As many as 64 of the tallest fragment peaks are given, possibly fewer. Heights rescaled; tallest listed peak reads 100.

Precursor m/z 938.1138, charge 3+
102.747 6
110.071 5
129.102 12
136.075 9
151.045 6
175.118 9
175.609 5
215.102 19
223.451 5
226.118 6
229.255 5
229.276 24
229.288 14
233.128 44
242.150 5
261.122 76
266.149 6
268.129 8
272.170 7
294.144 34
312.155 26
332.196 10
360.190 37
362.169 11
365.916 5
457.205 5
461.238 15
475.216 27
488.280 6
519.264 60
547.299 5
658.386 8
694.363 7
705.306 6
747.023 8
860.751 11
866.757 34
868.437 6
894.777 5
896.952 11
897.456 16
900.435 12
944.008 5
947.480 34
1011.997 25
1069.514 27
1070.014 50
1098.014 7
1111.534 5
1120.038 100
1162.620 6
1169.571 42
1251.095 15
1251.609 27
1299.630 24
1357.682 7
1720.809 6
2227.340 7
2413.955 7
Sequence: [+42.0106]-ATPYVTDETGGKYIASTQRPDGTWR
Estimated confidence: 90%
Formula: C123H186N34O42
Theoretical neutral mass: 2811.3464 Da
Protein match: Isoform 2 of Partner of Y14 and mago (PYM1, Q9BRP8-2)
Order not shown by the fragments: G11-D21, G22-W24
Peaks accounted for:
175.118	y1
519.264	y4
868.437	y15^2
896.952	y16^2
947.480	y17^2
1011.997	y18^2
1069.514	y19^2
1120.038	y20^2
1169.571	y21^2
1251.095	y22^2
1299.630	y23^2
866.757	y23^3
900.435	y24^3
215.102	b2
312.155	b3
475.216	b4
1111.534	y20-17^2
294.144	b3-18
457.205	b4-18
233.128	internal PY-28
261.122	internal PY
360.190	internal PYV
362.169	internal TPY
461.238	internal TPYV
705.306	internal PYVTDE
136.075	imm Y
897.456	y16^2 M+1
1070.014	y19^2 M+1

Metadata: Species of origin: Homo sapiens. Conditions of this sample: strain: HEK293T; material: cells, streptavidin pull-down of biotinylated proteins; treatment: biotin; dose: 500 µM biotin; time: 3 h biotin labelling; medium: DMEM with 10% fetal bovine serum. Peptides were produced with trypsin as the protease. Instrument: LTQ Orbitrap Velos; fragmentation: HCD.